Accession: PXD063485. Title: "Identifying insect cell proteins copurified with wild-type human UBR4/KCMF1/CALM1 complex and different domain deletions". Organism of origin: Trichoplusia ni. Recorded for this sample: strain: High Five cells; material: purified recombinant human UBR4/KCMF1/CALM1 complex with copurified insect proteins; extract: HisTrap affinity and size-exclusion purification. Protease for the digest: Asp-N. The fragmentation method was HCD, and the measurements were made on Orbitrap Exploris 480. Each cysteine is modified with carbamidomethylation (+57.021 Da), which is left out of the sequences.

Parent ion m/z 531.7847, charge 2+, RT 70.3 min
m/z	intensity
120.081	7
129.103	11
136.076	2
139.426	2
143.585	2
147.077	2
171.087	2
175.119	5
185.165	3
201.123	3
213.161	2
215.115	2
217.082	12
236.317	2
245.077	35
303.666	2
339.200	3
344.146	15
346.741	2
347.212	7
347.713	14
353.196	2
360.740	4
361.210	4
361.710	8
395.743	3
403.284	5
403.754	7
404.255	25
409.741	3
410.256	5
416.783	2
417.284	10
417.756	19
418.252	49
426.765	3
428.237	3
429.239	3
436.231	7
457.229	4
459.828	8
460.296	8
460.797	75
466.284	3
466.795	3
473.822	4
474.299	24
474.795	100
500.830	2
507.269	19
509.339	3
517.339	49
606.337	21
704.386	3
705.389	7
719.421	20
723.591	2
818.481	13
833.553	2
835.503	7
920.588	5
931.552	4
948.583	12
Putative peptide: DEVLVAGFGR
Confidence in the match: 99%
Modified residues: none; Formula: C47H75N13O15; Share of listed intensity explained: 21%; Cleavages seen: 6 of 9; Taxon: Trichoplusia ni; Observed mass: 1061.555 Da; Cleavage: one end was not made by the enzyme; Order not shown by the fragments: D1-E2, G7-G9
Assignments: imm. F (120.081), y(1) (175.119), y(2)-NH3 (215.115), a(2) (217.082), b(2) (245.077), b(3) (344.146), y(4) (436.231), b(4) (457.229), y(5) (507.269), y(6) (606.337), y(7) (719.421)